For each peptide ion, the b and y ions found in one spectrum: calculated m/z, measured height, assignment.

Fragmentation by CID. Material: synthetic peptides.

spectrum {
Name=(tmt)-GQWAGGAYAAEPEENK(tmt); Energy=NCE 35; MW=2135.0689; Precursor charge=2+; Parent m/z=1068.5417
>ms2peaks
845.457 9999 = y5+; 1291.627 6601 = b11+; 1020.510 3300 = b8+; 1045.536 3200 = y7+; 857.447 2700 = b7+
1091.547 2600 = b9+; 1162.584 2500 = b10+; 672.367 2300 = b4+; 1464.717 2199 = y12+; 1279.637 2099 = y9+
601.330 1999 = b3+; 974.499 1899 = y6+; 1116.573 1800 = y8+; 786.410 1500 = b6+; 619.361 1300 = y3+
490.319 1200 = y2+; 729.388 1100 = b5+; 1535.754 1100 = y13+; 1517.722 1000 = b13+; 1646.765 800 = b14+
1407.695 700 = y11+; 376.276 600 = y1+; 415.250 600 = b2+; 1350.674 600 = y10+; 1721.833 600 = y14+
1760.808 400 = b15+; 748.404 200 = y4+; 1388.680 200 = b12+; 558.790 100 = y8++; 768.381 100 = y13++
}

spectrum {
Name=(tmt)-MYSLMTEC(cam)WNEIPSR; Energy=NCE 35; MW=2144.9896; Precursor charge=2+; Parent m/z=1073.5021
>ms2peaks
1291.574 9999 = y10+; 855.431 9501 = b5+; 724.390 9301 = b4+; 1422.614 9198 = y11+; 611.306 7997 = b3+
1787.800 7201 = b12+; 1674.716 7001 = b11+; 1785.793 6401 = y14+; 472.288 6298 = y4+; 1061.483 6098 = y8+
1622.730 5898 = y13+; 524.274 4499 = b2+; 956.478 4499 = b6+; 1085.521 4399 = b7+; 359.204 4199 = y3+
1190.526 3999 = y9+; 361.211 3899 = b1+; 1535.698 3899 = y12+; 901.453 3100 = y7+; 1245.552 2900 = b8+
1431.631 1800 = b9+; 1545.674 1800 = b10+; 601.330 1500 = y5+; 715.373 1500 = y6+; 1971.885 800 = b14+
768.353 200 = y12++
}

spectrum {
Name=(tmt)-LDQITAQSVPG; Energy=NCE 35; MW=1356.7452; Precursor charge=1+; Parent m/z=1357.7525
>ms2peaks
999.567 9999 = b7+; 1185.668 8886 = b9+; 1086.599 7778 = b8+; 699.424 5556 = b4+; 871.509 5556 = b6+
458.281 4443 = b2+; 800.472 4443 = b5+; 586.340 3332 = b3+
}

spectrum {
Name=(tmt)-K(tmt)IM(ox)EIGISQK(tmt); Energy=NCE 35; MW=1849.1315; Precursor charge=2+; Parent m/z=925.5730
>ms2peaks
761.472 9999 = y5+; 847.548 9398 = b3+; 591.366 8300 = y3+; 587.428 8197 = b1+; 874.556 6801 = y6+
1263.718 5200 = y9+; 1089.674 5097 = b5+; 1259.780 4499 = b7+; 700.512 4199 = b2+; 976.590 3999 = b4+
376.276 3501 = y1+; 1474.870 3401 = b9+; 1003.599 2800 = y7+; 504.334 2600 = y2+; 1150.634 2400 = y8+
1346.812 2300 = b8+; 673.910 1300 = b8++; 704.450 1300 = y4+; 1146.696 1300 = b6+; 573.852 500 = b6++
630.393 500 = b7++; 737.939 500 = b9++; 437.782 200 = y6++
}

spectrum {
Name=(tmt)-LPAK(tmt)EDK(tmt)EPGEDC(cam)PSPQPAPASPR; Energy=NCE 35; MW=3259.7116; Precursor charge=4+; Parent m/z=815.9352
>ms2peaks
666.377 9999 = b12+++; 695.383 9862 = y7+; 920.495 4860 = y9+; 719.720 4582 = b13+++; 556.839 2917 = b6++
999.062 2500 = b12++; 1171.119 2221 = b15++; 527.294 2084 = y5+; 1075.031 2084 = y18++; 533.662 1805 = b8+++
912.149 1528 = b19+++; 1264.610 1528 = y12+; 460.751 1250 = y9++; 628.034 1250 = b11+++; 1079.077 1250 = b13++
1283.675 1250 = b17++; 1104.580 972 = y11+; 973.495 833 = y23+++; 343.254 695 = b1+; 690.322 695 = y13++
941.548 695 = b11++; 799.990 555 = b8++; 1007.527 555 = y10+; 1112.672 555 = b6+; 552.793 417 = y11++
823.442 417 = y8+; 968.179 417 = b21+++; 1029.541 417 = b23+++; 348.195 278 = y7++; 499.326 278 = b5++
598.331 278 = y6+; 735.468 278 = b7++; 798.380 278 = y20+++; 1662.754 278 = y16+; 359.204 139 = y3+
430.241 139 = y4+; 585.020 139 = b10+++; 856.119 139 = b17+++; 888.470 139 = b18+++; 997.645 139 = b5+
1379.637 139 = y13+
}

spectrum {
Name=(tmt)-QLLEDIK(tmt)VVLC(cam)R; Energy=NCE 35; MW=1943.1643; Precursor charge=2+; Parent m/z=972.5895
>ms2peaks
1116.712 9999 = y7+; 828.466 9799 = b5+; 1231.739 2600 = y8+; 358.229 2400 = b1+; 471.313 2400 = b2+
748.976 2300 = b9++; 558.860 2199 = y7++; 713.440 2099 = b4+; 1360.782 2099 = y9+; 584.397 1800 = b3+
1473.866 1800 = y10+; 885.534 1700 = b11++; 941.551 1700 = b6+; 1586.950 1700 = y11+; 699.442 1600 = b8++
1003.628 1400 = y6+; 649.908 1200 = b7++; 805.518 1200 = b10++; 793.979 1100 = y11++; 1496.945 1100 = b9+
1298.808 1000 = b7+; 547.302 900 = y4+; 1397.877 900 = b8+; 646.370 800 = y5+; 1770.060 800 = b11+
448.234 600 = y3+; 616.373 600 = y8++; 737.437 500 = y10++; 1610.029 500 = b10+; 335.150 200 = y2+
680.895 200 = y9++
}

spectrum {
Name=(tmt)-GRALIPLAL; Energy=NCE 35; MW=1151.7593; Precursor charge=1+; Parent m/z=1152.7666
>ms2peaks
1021.672 9999 = b8+; 740.498 4843 = b5+; 627.414 2656 = b4+; 950.635 2344 = b7+; 443.293 1562 = b2+
837.551 1094 = b6+; 514.330 781 = b3+; 866.582 625 = y8+; 526.360 156 = y5+; 639.444 156 = y6+
}